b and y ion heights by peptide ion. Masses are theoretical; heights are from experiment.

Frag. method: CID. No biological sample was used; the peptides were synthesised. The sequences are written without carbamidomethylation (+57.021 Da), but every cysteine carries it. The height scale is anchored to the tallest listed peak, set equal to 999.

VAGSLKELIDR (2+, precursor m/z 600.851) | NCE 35
Mz:171.113 h:9 label:b(2)
Mz:175.119 h:71 label:y(1)
Mz:228.134 h:22 label:b(3)
Mz:290.146 h:54 label:y(2)
Mz:315.166 h:34 label:b(4)
Mz:323.182 h:2 label:y(5)(2+)
Mz:343.198 h:3 label:b(7)(2+)
Mz:387.229 h:49 label:y(6)(2+)
Mz:403.230 h:88 label:y(3)
Mz:428.250 h:59 label:b(5)
Mz:443.771 h:31 label:y(7)(2+)
Mz:456.282 h:4 label:b(9)(2+)
Mz:487.287 h:115 label:y(8)(2+)
Mz:513.795 h:5 label:b(10)(2+)
Mz:515.798 h:999 label:y(9)(2+)
Mz:516.314 h:999 label:y(4)
Mz:551.317 h:817 label:y(10)(2+)
Mz:556.345 h:60 label:b(6)
Mz:645.357 h:488 label:y(5)
Mz:685.388 h:88 label:b(7)
Mz:773.452 h:536 label:y(6)
Mz:798.472 h:64 label:b(8)
Mz:886.536 h:174 label:y(7)
Mz:911.556 h:53 label:b(9)
Mz:973.568 h:39 label:y(8)
Mz:1026.583 h:200 label:b(10)
Mz:1030.589 h:215 label:y(9)
Mz:1101.626 h:27 label:y(10)

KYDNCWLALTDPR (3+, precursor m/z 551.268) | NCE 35
Mz:175.119 h:30 label:y(1)
Mz:244.627 h:5 label:y(4)(2+)
Mz:261.121 h:1 label:b(4)(2+)
Mz:272.172 h:999 label:y(2)
Mz:292.166 h:35 label:b(2)
Mz:301.169 h:137 label:y(5)(2+)
Mz:336.687 h:128 label:y(6)(2+)
Mz:341.137 h:3 label:b(5)(2+)
Mz:387.199 h:285 label:y(3)
Mz:393.229 h:33 label:y(7)(2+)
Mz:407.193 h:18 label:b(3)
Mz:434.176 h:214 label:b(6)(2+)
Mz:486.269 h:21 label:y(8)(2+)
Mz:488.246 h:859 label:y(4)
Mz:490.718 h:655 label:b(7)(2+)
Mz:521.235 h:10 label:b(4)
Mz:526.237 h:594 label:b(8)(2+)
Mz:566.284 h:9 label:y(9)(2+)
Mz:582.779 h:963 label:b(9)(2+)
Mz:601.330 h:499 label:y(5)
Mz:623.306 h:7 label:y(10)(2+)
Mz:633.303 h:613 label:b(10)(2+)
Mz:672.367 h:609 label:y(6)
Mz:681.266 h:31 label:b(5)
Mz:690.816 h:851 label:b(11)(2+)
Mz:739.343 h:34 label:b(12)(2+)
Mz:762.351 h:10 label:y(12)(2+)
Mz:785.452 h:72 label:y(7)
Mz:867.345 h:111 label:b(6)
Mz:971.531 h:5 label:y(8)
Mz:980.429 h:178 label:b(7)
Mz:1051.467 h:163 label:b(8)
Mz:1164.551 h:6 label:b(9)

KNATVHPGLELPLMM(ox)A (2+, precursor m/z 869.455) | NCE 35
Mz:243.145 h:4 label:b(2)
Mz:314.182 h:15 label:b(3)
Mz:368.131 h:133 label:y(3)
Mz:403.219 h:2 label:b(8)(2+)
Mz:415.230 h:13 label:b(4)
Mz:481.215 h:15 label:y(4)
Mz:514.298 h:200 label:b(5)
Mz:524.283 h:15 label:b(10)(2+)
Mz:578.268 h:644 label:y(5)
Mz:580.825 h:23 label:b(11)(2+)
Mz:612.809 h:10 label:y(11)(2+)
Mz:629.351 h:36 label:b(12)(2+)
Mz:651.357 h:732 label:b(6)
Mz:685.893 h:89 label:b(13)(2+)
Mz:691.352 h:175 label:y(6)
Mz:748.386 h:37 label:y(14)(2+)
Mz:748.410 h:37 label:b(7)
Mz:751.413 h:572 label:b(14)(2+)
Mz:805.407 h:142 label:y(15)(2+)
Mz:805.432 h:142 label:b(8)
Mz:820.394 h:44 label:y(7)
Mz:824.931 h:840 label:b(15)(2+)
Mz:918.516 h:116 label:b(9)
Mz:933.478 h:17 label:y(8)
Mz:990.500 h:47 label:y(9)
Mz:1047.558 h:219 label:b(10)
Mz:1087.553 h:926 label:y(10)
Mz:1160.642 h:999 label:b(11)
Mz:1224.612 h:240 label:y(11)
Mz:1257.695 h:26 label:b(12)
Mz:1323.680 h:33 label:y(12)
Mz:1370.779 h:190 label:b(13)
Mz:1424.728 h:46 label:y(13)
Mz:1495.765 h:51 label:y(14)
Mz:1501.820 h:159 label:b(14)
Mz:1609.808 h:37 label:y(15)

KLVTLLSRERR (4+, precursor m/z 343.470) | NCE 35
Mz:111.078 h:1 label:y(2)(3+)
Mz:166.114 h:35 label:y(2)(2+)
Mz:171.131 h:1 label:b(3)(2+)
Mz:175.119 h:47 label:y(1)
Mz:206.126 h:1 label:y(4)(3+)
Mz:221.655 h:3 label:b(4)(2+)
Mz:230.635 h:2 label:y(3)(2+)
Mz:235.137 h:2 label:y(5)(3+)
Mz:242.186 h:3 label:b(2)
Mz:272.831 h:35 label:y(6)(3+)
Mz:278.197 h:2 label:b(5)(2+)
Mz:308.686 h:5 label:y(4)(2+)
Mz:310.526 h:19 label:y(7)(3+)
Mz:334.739 h:134 label:b(6)(2+)
Mz:344.209 h:5 label:y(8)(3+)
Mz:347.554 h:2 label:b(9)(3+)
Mz:352.202 h:85 label:y(5)(2+)
Mz:377.232 h:473 label:y(9)(3+)
Mz:408.744 h:330 label:y(6)(2+)
Mz:414.926 h:999 label:y(10)(3+)
Mz:442.302 h:17 label:b(4)
Mz:456.305 h:20 label:b(8)(2+)
Mz:460.263 h:2 label:y(3)
Mz:465.286 h:120 label:y(7)(2+)
Mz:515.809 h:508 label:y(8)(2+)
Mz:520.827 h:19 label:b(9)(2+)
Mz:555.386 h:10 label:b(5)
Mz:565.344 h:40 label:y(9)(2+)
Mz:616.364 h:1 label:y(4)
Mz:668.471 h:1 label:b(6)
Mz:755.503 h:1 label:b(7)

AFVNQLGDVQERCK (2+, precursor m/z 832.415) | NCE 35
Mz:307.143 h:28 label:y(2)
Mz:318.181 h:52 label:b(3)
Mz:432.224 h:39 label:b(4)
Mz:463.245 h:253 label:y(3)
Mz:552.777 h:27 label:y(9)(2+)
Mz:560.283 h:121 label:b(5)
Mz:592.287 h:153 label:y(4)
Mz:673.367 h:383 label:b(6)
Mz:673.828 h:383 label:y(11)(2+)
Mz:720.346 h:233 label:y(5)
Mz:723.362 h:257 label:y(12)(2+)
Mz:730.388 h:36 label:b(7)
Mz:759.362 h:34 label:b(13)(2+)
Mz:796.896 h:95 label:y(13)(2+)
Mz:819.414 h:791 label:y(6)
Mz:845.415 h:99 label:b(8)
Mz:934.441 h:192 label:y(7)
Mz:944.484 h:46 label:b(9)
Mz:991.463 h:999 label:y(8)
Mz:1072.542 h:6 label:b(10)
Mz:1104.547 h:484 label:y(9)
Mz:1201.585 h:33 label:b(11)
Mz:1232.605 h:121 label:y(10)
Mz:1346.648 h:137 label:y(11)
Mz:1357.686 h:108 label:b(12)
Mz:1445.717 h:15 label:y(12)
Mz:1517.717 h:44 label:b(13)

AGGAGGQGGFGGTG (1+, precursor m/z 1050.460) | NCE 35
Mz:314.146 h:12 label:b(5)
Mz:371.167 h:31 label:b(6)
Mz:438.198 h:32 label:y(5)
Mz:495.220 h:37 label:y(6)
Mz:499.226 h:238 label:b(7)
Mz:552.241 h:306 label:y(7)
Mz:556.247 h:93 label:b(8)
Mz:613.269 h:106 label:b(9)
Mz:680.300 h:226 label:y(8)
Mz:737.321 h:318 label:y(9)
Mz:760.337 h:730 label:b(10)
Mz:794.343 h:817 label:y(10)
Mz:817.359 h:317 label:b(11)
Mz:865.380 h:269 label:y(11)
Mz:874.380 h:341 label:b(12)
Mz:922.401 h:999 label:y(12)
Mz:975.428 h:751 label:b(13)
Mz:979.423 h:129 label:y(13)